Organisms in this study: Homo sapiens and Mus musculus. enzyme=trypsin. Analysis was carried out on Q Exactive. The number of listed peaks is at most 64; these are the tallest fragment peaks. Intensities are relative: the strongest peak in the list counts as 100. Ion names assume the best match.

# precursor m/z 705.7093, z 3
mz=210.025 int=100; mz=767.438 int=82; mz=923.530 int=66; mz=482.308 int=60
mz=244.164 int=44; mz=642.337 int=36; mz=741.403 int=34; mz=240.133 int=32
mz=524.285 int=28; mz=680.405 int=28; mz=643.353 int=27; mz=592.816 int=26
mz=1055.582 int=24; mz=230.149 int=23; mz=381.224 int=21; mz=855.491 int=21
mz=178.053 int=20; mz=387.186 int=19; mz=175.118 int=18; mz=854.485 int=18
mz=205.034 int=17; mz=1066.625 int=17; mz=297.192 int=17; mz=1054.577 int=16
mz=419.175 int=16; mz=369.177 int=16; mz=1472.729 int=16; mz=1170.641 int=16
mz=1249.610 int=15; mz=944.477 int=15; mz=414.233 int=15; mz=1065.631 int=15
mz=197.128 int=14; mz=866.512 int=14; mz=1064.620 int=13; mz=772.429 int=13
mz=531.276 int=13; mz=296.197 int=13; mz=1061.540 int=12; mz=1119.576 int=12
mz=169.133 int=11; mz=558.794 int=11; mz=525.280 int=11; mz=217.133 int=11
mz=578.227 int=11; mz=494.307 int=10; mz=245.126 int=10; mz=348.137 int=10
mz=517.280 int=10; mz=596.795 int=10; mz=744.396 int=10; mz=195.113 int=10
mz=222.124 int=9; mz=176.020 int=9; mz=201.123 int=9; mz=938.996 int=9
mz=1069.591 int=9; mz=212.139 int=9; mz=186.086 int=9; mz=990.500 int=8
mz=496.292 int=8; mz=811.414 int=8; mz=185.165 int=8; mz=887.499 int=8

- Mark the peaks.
  y2 +PK (244.16), y3 +H (381.22), y4 +I (494.31), y5^2 +V (297.19), y6 +S (680.41), y7 +S (767.44), y8 +V (866.51), y9 +G (923.53), y10 +M (1054.58), y14 (1472.73), b2 +TK (230.15), b8 (887.50), b9 +C (990.50), b10 +A (1061.54), b10^2 (531.28), b11^2 +M (596.80), b12 +G (1249.61), b16^2 (811.41), b2-18 (212.14), internal PFC (348.14), internal DGKL (414.23), internal PFCA (419.18)

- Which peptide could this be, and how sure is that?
  TKDGKLPFCAMGVSSVIHPK
Estimated confidence: very high, 99%

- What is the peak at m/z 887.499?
  The m/z 887.499 peak is b8, meaning the first 8 residues (TKDGKLPF), charge 1+.